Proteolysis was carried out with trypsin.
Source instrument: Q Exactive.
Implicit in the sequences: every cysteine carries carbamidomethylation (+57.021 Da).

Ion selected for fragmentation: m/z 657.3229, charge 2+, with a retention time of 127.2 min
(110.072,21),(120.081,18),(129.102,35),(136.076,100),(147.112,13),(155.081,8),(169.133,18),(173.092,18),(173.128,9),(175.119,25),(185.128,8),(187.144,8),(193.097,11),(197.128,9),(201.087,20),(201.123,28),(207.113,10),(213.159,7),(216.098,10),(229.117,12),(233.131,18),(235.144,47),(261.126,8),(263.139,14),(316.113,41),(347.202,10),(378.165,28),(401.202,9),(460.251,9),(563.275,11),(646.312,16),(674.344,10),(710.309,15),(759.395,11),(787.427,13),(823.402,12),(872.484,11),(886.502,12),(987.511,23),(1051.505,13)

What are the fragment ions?
136.08 imm(Y)
235.14 a2
378.17 b3
175.12 y1
987.51 y9-CH4SO
646.31 y6-CH4SO
710.31 y6
263.14 b2
1051.51 y9
823.40 y7
563.28 y5
759.40 y7-CH4SO
872.48 y8-CH4SO
347.20 y3

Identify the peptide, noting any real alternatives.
{"YVDLIM[Oxidation]TDATR": "99%"}

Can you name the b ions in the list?
b2 and b3.

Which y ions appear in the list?
y1, y3, y5, y6, y7 and y9.

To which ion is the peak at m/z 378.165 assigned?
The m/z 378.165 peak is b3, meaning the first 3 residues (YVD), charge 1+.

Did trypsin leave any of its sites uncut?
None.